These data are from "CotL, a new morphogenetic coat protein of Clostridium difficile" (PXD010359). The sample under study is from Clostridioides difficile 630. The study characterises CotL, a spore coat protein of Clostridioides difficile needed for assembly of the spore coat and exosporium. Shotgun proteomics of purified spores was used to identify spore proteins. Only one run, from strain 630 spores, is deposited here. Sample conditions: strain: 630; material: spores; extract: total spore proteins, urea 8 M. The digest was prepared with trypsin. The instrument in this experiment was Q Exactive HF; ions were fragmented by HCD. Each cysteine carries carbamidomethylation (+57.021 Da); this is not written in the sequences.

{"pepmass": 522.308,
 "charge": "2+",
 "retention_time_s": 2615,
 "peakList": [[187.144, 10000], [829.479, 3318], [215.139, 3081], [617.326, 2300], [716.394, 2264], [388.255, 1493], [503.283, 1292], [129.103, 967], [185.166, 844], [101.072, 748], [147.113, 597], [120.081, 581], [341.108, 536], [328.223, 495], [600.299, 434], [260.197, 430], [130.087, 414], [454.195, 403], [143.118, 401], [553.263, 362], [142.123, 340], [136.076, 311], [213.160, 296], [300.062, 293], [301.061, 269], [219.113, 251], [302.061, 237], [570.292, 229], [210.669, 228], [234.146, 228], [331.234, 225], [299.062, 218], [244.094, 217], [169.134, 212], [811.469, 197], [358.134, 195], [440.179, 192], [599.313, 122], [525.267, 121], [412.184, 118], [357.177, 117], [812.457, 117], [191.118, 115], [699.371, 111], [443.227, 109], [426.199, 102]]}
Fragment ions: 129.103 y(1)-H2O | 130.087 y(1)-NH3 | 147.113 y(1) | 185.166 internal IV-CO | 187.144 a(2) | 213.160 internal IV | 215.139 b(2) | 244.094 internal DGA | 260.197 y(2) | 328.223 b(3) | 331.234 y(3) | 357.177 internal DGAI | 358.134 internal NDGA | 388.255 y(4) | 503.283 y(5) | 599.313 y(6)-H2O | 600.299 y(6)-NH3 | 617.326 y(6) | 699.371 y(7)-NH3 | 716.394 y(7) | 811.469 y(8)-H2O | 812.457 y(8)-NH3 | 829.479 y(8)
Peptide call: TIIVNDGAIK
Confidence in the match: firm, 99%
Mods: none
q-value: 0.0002
Protein match: Oxidoreductase (CD630_16230, Q186H7)
Protein's organism: Clostridioides difficile